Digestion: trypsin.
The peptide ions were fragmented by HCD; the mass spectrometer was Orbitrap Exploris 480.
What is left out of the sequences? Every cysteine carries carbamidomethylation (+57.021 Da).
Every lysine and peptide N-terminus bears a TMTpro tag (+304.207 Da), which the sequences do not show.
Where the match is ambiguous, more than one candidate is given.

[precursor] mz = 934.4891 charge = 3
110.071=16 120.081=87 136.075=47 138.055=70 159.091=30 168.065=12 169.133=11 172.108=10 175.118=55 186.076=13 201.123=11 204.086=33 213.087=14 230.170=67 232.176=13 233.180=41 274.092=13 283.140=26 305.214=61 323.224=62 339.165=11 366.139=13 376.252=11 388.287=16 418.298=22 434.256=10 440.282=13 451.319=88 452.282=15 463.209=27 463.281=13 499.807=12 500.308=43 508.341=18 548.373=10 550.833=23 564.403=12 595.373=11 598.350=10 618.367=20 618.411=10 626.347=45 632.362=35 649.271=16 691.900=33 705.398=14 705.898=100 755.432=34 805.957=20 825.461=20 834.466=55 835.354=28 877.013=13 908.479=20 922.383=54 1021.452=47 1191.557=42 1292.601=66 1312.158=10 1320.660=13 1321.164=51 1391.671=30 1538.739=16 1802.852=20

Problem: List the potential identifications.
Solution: FKDTYFVTGIVSWGEGCAR
Confidence: 0.99

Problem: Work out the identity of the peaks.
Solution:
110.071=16 [?] 120.081=87 [immonium F] 136.075=47 [immonium Y] 138.055=70 [?] 159.091=30 [immonium W] 168.065=12 [?] 169.133=11 [?] 172.108=10 [?] 175.118=55 [y1] 186.076=13 [?] 201.123=11 [internal VT] 204.086=33 [?] 213.087=14 [?] 230.170=67 [?] 232.176=13 [?] 233.180=41 [?] 274.092=13 [?] 283.140=26 [?] 305.214=61 [cleaved tag] 323.224=62 [?] 339.165=11 [?] 366.139=13 [?] 376.252=11 [?] 388.287=16 [?] 418.298=22 [?] 434.256=10 [?] 440.282=13 [?] 451.319=88 [?] 452.282=15 [b1] 463.209=27 [y4] 463.281=13 [?] 499.807=12 [?] 500.308=43 [b3^2] 508.341=18 [?] 548.373=10 [?] 550.833=23 [b4^2] 564.403=12 [?] 595.373=11 [?] 598.350=10 [?] 618.367=20 [?] 618.411=10 [?] 626.347=45 [?] 632.362=35 [b5^2] 649.271=16 [y6] 691.900=33 [?] 705.398=14 [?] 705.898=100 [b6^2] 755.432=34 [b7^2] 805.957=20 [b8^2] 825.461=20 [b9-18^2] 834.466=55 [b9^2] 835.354=28 [y7] 877.013=13 [?] 908.479=20 [?] 922.383=54 [y8] 1021.452=47 [y9] 1191.557=42 [y11] 1292.601=66 [y12] 1312.158=10 [?] 1320.660=13 [?] 1321.164=51 [?] 1391.671=30 [y13] 1538.739=16 [y14] 1802.852=20 [y16]

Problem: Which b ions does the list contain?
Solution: b1, b3, b4, b5, b6, b7, b8 and b9.

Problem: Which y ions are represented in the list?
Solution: y1, y4, y6, y7, y8, y9, y11, y12, y13, y14 and y16.